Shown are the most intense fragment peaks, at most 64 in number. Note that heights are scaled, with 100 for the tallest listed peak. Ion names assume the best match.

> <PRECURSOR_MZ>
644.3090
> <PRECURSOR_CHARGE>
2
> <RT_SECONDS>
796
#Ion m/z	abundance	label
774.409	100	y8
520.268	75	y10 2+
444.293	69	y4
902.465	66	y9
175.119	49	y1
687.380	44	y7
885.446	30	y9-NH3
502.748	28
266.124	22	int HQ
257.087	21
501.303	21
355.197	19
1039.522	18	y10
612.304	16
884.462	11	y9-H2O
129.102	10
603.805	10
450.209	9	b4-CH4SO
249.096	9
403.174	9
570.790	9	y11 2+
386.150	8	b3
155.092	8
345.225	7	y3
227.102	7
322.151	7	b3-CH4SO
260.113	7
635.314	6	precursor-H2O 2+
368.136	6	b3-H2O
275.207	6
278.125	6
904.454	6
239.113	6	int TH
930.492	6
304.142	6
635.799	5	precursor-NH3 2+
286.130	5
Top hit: M[+15.9949]THQSGADVAVR 99%
Calculated monoisotopic mass: 1286.6037 Da
Error: -0.2 ppm
Matched intensity: 73%
Bonds covered: 8 of 11
Source protein: Glutaminase GtaA (AFUA_3G07030, Q4WWT9)
Measured neutral mass: 1286.603 Da

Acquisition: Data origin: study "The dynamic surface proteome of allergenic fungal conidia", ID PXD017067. Experimental condition: material: resting conidia. The enzyme used for digestion was trypsin. The mass spectrometer was Q Exactive.